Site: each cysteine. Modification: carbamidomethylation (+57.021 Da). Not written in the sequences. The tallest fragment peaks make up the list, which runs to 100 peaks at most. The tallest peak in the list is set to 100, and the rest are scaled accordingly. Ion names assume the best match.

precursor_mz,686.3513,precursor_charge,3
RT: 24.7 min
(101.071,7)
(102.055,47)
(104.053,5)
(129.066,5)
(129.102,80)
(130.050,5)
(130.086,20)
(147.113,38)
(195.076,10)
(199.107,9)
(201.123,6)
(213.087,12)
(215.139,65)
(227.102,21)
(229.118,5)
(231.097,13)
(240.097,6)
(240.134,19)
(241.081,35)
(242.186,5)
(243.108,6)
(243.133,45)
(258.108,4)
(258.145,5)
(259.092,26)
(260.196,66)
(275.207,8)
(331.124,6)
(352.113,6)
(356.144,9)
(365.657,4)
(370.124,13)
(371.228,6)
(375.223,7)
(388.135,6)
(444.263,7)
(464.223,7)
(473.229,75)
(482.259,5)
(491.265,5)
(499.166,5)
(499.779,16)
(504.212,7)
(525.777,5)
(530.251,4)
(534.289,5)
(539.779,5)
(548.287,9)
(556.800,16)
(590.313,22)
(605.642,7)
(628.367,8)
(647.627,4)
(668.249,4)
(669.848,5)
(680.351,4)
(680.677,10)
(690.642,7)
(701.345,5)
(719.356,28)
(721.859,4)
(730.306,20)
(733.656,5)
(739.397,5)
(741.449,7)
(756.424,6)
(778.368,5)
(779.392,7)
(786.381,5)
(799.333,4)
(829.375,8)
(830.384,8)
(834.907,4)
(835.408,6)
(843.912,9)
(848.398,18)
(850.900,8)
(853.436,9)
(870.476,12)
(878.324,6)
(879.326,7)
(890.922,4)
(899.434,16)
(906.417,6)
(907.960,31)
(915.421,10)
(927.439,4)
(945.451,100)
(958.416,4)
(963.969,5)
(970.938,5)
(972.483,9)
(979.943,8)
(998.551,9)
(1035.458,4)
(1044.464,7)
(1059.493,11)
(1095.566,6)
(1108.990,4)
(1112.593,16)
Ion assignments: 147.113 = y1 +K, 260.196 = y2 +I, 375.223 = y3 +D, 590.313 = y5 +SQ, 719.356 = y6 +E, 848.398 = y7 +E, 945.451 = y8 +P, 473.229 = y8^2, 1059.493 = y9 +N, 530.251 = y9^2, 779.392 = y13^2, 843.912 = y14^2 +E, 907.960 = y15^2 +K, 605.642 = y15^3, 972.483 = y16^2 +E, 243.133 = b2 +LE, 371.228 = b3 +K, 628.367 = b5 +EK, 741.449 = b6 +L, 998.551 = b8 +EQ, 499.779 = b8^2, 1112.593 = b9 +N, 556.800 = b9^2, 669.848 = b11^2 +PE, 899.434 = b15^2, 129.102 = y1-18, 130.086 = y1-17, 242.186 = y2-18, 701.345 = y6-18, 830.384 = y7-18, 927.439 = y8-18, 464.223 = y8-18^2, 834.907 = y14-18^2, 963.969 = y16-17^2, 482.259 = b4-18, 491.265 = b8-17^2, 1095.566 = b9-17, 548.287 = b9-17^2, 890.922 = b15-17^2, 215.139 = a2, 680.351 = prec-18^3, 680.677 = prec-17^3, 199.107 = internal PE-28, 201.123 = internal DI-28, 227.102 = internal PE, 229.118 = internal DI, 231.097 = internal EE-28, 240.097 = internal EQ-18, 240.134 = internal EK-18, 241.081 = internal EE-18, 243.108 = internal QN, 258.108 = internal EQ, 258.145 = internal EK, 259.092 = internal EE, 331.124 = internal SQD, 356.144 = internal PEE, 101.071 = imm(Q), 102.055 = imm(E), 835.408 = y14-18^2 M+1
Peptide: LEKEKLEQNPEESQDIK (0.99)
Molecular formula: C87H145N23O34 | Explained intensity: 79% | Bonds covered: 14 of 16 | Species: Homo sapiens | Stretches of unproven order: E7-Q8, S13-Q14

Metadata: The analysed material came from Homo sapiens. The sample: method: strong cation exchange fractionation; extract: strong cation exchange peptide fraction; fraction: SCX fraction 4. Proteolysis was carried out with trypsin. Which fragmentation method? HCD.